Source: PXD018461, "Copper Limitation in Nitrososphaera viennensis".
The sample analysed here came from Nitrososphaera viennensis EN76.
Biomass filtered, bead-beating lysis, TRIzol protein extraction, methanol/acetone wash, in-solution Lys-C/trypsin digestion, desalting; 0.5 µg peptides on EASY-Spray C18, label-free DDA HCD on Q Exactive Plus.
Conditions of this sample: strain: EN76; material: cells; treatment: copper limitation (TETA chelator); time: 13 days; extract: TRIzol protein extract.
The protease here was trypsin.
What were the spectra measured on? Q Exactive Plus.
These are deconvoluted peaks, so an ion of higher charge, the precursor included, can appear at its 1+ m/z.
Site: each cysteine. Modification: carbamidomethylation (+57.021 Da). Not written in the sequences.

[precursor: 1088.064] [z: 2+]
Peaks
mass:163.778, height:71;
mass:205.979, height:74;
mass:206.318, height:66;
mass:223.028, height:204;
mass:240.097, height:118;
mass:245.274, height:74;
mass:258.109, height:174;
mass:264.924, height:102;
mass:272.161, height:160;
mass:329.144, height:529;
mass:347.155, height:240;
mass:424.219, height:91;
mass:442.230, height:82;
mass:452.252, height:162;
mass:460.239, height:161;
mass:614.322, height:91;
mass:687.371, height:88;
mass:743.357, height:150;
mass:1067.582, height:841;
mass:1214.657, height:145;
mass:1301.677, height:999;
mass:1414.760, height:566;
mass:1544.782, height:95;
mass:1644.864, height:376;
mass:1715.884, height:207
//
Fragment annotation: 1301.677 (y11), 1067.582 (y9), 1414.760 (y12), 329.144 (b4-H2O), 1644.864 (y14), 347.155 (b4), 1715.884 (y15), 258.109 (b3-H2O), 452.252 (y4), 460.239 (b5), 272.161 (internal SAL), 743.357 (b8-H2O), 1214.657 (y10), 614.322 (b7-H2O), 687.371 (internal PLEYIA), 442.230 (b5-H2O)
First choice: STSALATEISFPLEYIAFSK
Certainty: high
Mods: none; Calculated mass: 2174.1147 Da; Matched intensity: 85%; Cleavages seen: 8 of 19; Observed mass: 2174.113 Da